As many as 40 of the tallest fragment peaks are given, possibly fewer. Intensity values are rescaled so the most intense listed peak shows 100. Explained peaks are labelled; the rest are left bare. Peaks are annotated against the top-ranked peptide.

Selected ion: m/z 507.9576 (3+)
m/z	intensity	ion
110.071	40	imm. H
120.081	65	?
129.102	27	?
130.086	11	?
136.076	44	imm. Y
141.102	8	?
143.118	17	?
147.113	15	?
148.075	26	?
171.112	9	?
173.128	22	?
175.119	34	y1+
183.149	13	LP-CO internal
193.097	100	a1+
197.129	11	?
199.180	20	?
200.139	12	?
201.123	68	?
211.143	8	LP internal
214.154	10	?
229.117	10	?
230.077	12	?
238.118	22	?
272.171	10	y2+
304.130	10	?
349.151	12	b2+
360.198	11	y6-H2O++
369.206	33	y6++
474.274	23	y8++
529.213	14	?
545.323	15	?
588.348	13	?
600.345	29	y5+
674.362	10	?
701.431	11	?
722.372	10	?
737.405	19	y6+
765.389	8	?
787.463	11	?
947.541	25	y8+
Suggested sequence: (cam)-YQILPLHSQIPR
Chance of being right: 70%

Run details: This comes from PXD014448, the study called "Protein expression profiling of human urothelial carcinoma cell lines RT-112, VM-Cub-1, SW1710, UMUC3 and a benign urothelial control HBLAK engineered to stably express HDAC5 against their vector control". Sample: Homo sapiens. Conditions of this sample: strain: SW1710; material: cultured cells; genotype: empty vector control; health: urothelial carcinoma; medium: DMEM GlutaMAX with 10% fetal calf serum. The proteins were cleaved with trypsin. Mass spectrometer: Q Exactive. Fragmentation method: HCD.